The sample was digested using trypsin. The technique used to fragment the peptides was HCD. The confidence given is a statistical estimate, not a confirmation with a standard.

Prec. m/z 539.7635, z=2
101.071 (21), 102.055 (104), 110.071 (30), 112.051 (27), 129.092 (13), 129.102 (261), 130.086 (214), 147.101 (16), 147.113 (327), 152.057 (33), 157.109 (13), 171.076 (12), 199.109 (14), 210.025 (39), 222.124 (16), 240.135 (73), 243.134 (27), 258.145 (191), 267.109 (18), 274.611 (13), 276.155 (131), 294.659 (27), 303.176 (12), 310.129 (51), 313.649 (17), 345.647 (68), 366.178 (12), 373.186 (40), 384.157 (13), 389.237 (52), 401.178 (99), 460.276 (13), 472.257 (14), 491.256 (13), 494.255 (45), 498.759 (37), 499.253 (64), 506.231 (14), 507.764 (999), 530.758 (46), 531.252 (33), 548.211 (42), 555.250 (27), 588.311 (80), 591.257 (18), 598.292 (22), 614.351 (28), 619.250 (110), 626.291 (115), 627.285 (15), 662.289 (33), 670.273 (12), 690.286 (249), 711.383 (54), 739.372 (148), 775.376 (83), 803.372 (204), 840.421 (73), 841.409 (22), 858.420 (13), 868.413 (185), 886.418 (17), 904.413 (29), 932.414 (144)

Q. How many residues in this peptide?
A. The peptide is 9 residues long.

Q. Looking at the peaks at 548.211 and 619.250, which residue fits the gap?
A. Gap of 71.039 observed, consistent with residue mass 71.037 for alanine (A).

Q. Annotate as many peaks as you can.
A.
| m/z | ion |
|---|---|
| 102.055 | E immonium |
| 129.102 | y1-H2O |
| 130.086 | y1-NH3 |
| 147.113 | y1 |
| 243.134 | int(LE) |
| 258.145 | y2-H2O |
| 274.611 | b4++ |
| 276.155 | y2 |
| 310.129 | b5++ |
| 345.647 | b6++ |
| 373.186 | a3 |
| 389.237 | y3 |
| 401.178 | b3 |
| 460.276 | y4 |
| 507.764 | prec-CH4SO++ |
| 530.758 | prec-H2O++ |
| 531.252 | prec-NH3++ |
| 548.211 | b4 |
| 555.250 | b5-CH4SO |
| 591.257 | a5 |
| 614.351 | y6-CH4SO |
| 619.250 | b5 |
| 626.291 | b6-CH4SO |
| 662.289 | a6 |
| 690.286 | b6 |
| 739.372 | b7-CH4SO |
| 775.376 | a7 |
| 803.372 | b7 |
| 858.420 | y8-CH4SO |
| 868.413 | b8-CH4SO |
| 904.413 | y8-H2O |
| 932.414 | b8 |

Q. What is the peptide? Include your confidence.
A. REDM[+15.9949]AALEK - confident

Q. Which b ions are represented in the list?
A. b3, b4, b5, b6, b7 and b8.

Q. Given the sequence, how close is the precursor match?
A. Error in ppm: 0.0 (calculated m/z 539.7635).

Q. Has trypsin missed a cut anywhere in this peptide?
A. 1 found, after R1.